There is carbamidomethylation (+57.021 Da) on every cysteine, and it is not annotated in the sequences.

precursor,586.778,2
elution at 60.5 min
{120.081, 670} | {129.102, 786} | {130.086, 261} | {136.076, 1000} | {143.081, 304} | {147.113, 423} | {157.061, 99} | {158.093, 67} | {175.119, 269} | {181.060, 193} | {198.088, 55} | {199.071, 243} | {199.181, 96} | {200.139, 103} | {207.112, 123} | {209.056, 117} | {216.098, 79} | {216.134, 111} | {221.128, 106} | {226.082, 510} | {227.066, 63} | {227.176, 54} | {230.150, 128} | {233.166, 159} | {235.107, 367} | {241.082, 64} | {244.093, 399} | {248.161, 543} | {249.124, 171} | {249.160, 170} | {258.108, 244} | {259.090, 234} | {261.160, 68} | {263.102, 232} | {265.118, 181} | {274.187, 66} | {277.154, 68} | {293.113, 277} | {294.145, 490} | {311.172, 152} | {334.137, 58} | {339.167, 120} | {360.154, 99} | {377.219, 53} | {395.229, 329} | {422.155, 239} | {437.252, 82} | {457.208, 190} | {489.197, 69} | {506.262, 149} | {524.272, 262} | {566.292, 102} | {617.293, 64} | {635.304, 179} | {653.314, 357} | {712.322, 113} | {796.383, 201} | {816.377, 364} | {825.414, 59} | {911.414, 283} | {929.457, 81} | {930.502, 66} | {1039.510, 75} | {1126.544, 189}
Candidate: ENLYEEFTK (near certain)
Mods: none
Chemical formula: C53H77N11O19
Explained intensity: 61%
Cleavages seen: 7 of 8
Measured neutral mass: 1171.541 Da
Stretches of unproven order: E1-N2
Fragment ions: imm(Y) = 136.076, y1-H2O = 129.102, imm(F) = 120.081, y2 = 248.161, b2-H2O = 226.082, y1 = 147.113, b2 = 244.093, y6 = 816.377, y5 = 653.314, y3 = 395.229, internal YE = 293.113, y4 = 524.272, y1-NH3 = 130.086, internal YEE = 422.155, internal EE = 259.090, internal YE-CO = 265.118, y5-H2O = 635.304, internal FT = 249.124, internal LY-CO = 249.160, y4-H2O = 506.262, y2-H2O = 230.150, b3-H2O = 339.167, internal FT-CO = 221.128, y7 = 929.457, a2 = 216.098, internal LY = 277.154, internal EE-H2O = 241.082, b2-NH3 = 227.066, y3-H2O = 377.219

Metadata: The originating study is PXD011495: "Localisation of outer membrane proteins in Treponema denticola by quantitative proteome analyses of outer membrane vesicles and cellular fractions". Taxon: Treponema denticola ATCC 35405. Experimental condition: strain: ATCC 35405. Enzymatic digestion was performed using trypsin. Measurements were performed with Q Exactive as the instrument.